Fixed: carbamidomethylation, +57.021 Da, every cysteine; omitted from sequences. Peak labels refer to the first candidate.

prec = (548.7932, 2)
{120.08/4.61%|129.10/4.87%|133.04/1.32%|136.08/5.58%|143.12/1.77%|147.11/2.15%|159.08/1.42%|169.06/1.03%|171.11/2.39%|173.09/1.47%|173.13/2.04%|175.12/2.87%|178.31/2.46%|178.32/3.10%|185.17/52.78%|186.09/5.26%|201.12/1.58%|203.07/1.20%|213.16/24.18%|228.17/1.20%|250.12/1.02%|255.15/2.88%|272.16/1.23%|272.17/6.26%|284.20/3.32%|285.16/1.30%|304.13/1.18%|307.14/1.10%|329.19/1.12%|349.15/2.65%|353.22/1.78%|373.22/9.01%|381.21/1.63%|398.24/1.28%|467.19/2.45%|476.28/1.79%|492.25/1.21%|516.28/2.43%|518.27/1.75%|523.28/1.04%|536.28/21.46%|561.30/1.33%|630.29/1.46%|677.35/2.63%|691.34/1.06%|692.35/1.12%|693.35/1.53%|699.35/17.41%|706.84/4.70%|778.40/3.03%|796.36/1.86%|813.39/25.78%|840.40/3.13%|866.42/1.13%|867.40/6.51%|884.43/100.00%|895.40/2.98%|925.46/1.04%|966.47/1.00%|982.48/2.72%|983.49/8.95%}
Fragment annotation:
m/z 136.08: immonium Y
m/z 143.12: internal VA-CO
m/z 171.11: internal VA
m/z 175.12: y1
m/z 185.17: a2
m/z 186.09: internal AN
m/z 213.16: b2
m/z 255.15: y2-NH3
m/z 272.17: y2
m/z 284.20: b3
m/z 285.16: internal VAN
m/z 349.15: internal ANY
m/z 373.22: y3
m/z 381.21: b4-NH3
m/z 398.24: b4
m/z 492.25: y8^2
m/z 518.27: y4-H2O
m/z 536.28: y4
m/z 561.30: b5
m/z 699.35: y5
m/z 796.36: y6-NH3
m/z 813.39: y6
m/z 866.42: y7-H2O
m/z 867.40: y7-NH3
m/z 884.43: y7
m/z 966.47: y8-NH3
m/z 983.49: y8
ID: LVANYYTPR (secure, 99%)
Calculated mass: 1095.5713 Da
Precursor error: +0.5 ppm
Matched intensity: 82%
Protein match: Alpha-N-acetylglucosaminidase (NAGLU, P54802)
Position in protein: 666-674
Order taken from the database: none

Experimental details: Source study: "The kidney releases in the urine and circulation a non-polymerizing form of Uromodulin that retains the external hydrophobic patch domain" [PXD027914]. Species of origin: Homo sapiens. Sample details: method: Orbitrap Fusion Lumos, trypsin digest, EThcD. The proteins had been digested by trypsin. Precursor fragmentation: HCD.